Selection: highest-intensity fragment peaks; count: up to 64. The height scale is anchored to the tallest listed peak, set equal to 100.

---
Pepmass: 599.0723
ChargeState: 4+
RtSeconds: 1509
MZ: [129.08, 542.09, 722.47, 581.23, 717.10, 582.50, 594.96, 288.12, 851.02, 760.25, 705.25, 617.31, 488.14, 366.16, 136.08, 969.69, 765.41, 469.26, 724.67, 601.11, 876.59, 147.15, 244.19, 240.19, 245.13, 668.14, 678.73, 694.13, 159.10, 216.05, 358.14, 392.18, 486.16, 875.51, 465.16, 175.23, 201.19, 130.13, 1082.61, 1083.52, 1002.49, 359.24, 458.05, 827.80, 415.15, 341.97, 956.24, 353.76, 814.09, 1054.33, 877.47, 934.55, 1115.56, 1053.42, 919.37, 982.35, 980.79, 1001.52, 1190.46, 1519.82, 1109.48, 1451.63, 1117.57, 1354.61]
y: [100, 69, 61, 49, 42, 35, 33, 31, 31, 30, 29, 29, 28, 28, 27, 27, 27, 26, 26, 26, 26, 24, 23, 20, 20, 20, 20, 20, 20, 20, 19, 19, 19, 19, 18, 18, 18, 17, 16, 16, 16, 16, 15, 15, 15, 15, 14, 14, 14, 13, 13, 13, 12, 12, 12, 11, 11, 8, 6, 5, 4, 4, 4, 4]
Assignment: VEHVEVTKDQILQEKEAELR
Reliability: secure
Mods: none
Precursor mass error: +0.1 ppm
Backbone bonds with an ion: 13 of 19
Neutral mass: 2392.260 Da
Identified fragments:
175.23  y(1) +R
288.12  y(2) +L
488.14  y(4) +AE
617.31  y(5) +E
1002.49  y(8) +QEK
1115.56  y(9) +L
678.73  y(11)^2+ +QI
851.02  y(14)^2+ +TKD
722.47  y(18)^3+
765.41  y(19)^3+ +E
366.16  b(3) +VEH
465.16  b(4) +V
1519.82  b(13)
760.25  b(13)^2+
1053.42  b(18)^2+
201.19  a(2)

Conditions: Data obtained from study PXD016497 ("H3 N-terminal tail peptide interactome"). Sample origin: Xenopus laevis. Sample details: material: egg extract; extract: biotinylated H3.3 N-terminal tail peptide pull-down, streptavidin beads. Digestion protease: trypsin. The fragmentation method was HCD, and the measurements were made on Orbitrap Fusion. Fragment m/z values are accurate only to about 0.5.